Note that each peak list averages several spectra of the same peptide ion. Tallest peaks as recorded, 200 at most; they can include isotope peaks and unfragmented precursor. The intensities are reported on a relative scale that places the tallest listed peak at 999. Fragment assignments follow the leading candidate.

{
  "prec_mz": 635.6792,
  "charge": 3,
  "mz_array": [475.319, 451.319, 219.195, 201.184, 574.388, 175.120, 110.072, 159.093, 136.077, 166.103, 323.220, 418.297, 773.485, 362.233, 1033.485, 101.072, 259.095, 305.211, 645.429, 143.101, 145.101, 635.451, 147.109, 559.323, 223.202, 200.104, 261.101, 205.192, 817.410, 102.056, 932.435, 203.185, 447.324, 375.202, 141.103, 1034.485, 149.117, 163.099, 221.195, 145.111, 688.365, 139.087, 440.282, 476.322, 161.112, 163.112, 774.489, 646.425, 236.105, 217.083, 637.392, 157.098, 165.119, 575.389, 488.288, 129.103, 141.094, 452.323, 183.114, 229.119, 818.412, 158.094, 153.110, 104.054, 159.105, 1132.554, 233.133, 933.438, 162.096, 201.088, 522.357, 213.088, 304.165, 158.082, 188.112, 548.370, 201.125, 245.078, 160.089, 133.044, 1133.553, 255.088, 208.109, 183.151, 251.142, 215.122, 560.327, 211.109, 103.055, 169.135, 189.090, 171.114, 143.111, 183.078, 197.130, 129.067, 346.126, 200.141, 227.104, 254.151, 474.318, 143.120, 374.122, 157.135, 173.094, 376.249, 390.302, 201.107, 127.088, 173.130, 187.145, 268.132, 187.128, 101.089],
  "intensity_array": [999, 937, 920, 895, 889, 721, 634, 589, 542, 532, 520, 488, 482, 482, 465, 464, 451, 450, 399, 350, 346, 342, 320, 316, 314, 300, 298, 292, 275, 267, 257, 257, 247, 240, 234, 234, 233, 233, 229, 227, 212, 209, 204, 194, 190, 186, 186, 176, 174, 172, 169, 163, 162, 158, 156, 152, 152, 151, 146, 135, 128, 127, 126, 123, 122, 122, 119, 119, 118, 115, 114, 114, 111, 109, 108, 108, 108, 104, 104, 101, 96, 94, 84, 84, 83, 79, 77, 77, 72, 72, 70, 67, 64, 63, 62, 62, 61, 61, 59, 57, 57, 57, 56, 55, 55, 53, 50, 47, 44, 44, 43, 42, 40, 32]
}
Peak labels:
175.120,y1 +R
304.165,y2 +E
375.202,y3 +A
488.288,y4 +L
559.323,y5 +A
688.365,y6 +E
817.410,y7 +E
932.435,y8 +D
1033.485,y9 +T
1132.554,y10 +V
362.233,b1 +(itraq8)-G
475.319,b2 +L
574.388,b3 +V
645.429,b4 +A
773.485,b5 +Q
158.094,y1-NH3
447.324,a2
346.126,internal-TDE
374.122,internal-DEE
101.072,imm Q
102.056,imm E
305.211,cleaved tag
476.322,b2 iso1
560.327,y5 iso1
575.389,b3 iso1
646.425,b4 iso1
774.489,b5 iso1
818.412,y7 iso1
933.438,y8 iso1
1034.485,y9 iso1
1133.553,y10 iso1
Ranked matches: {"(itraq8)-GLVAQVTDEEALAER": 0.99}
Chemical formula: C74[13C]7H137N22[15N]O29 | Cleavages seen: 14 of 14 | Source protein: Tyrosine--tRNA ligase (tyrS, P0AGJ9) | Protein's organism: Escherichia coli

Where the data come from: The material is from Escherichia coli. Dissociation method: HCD.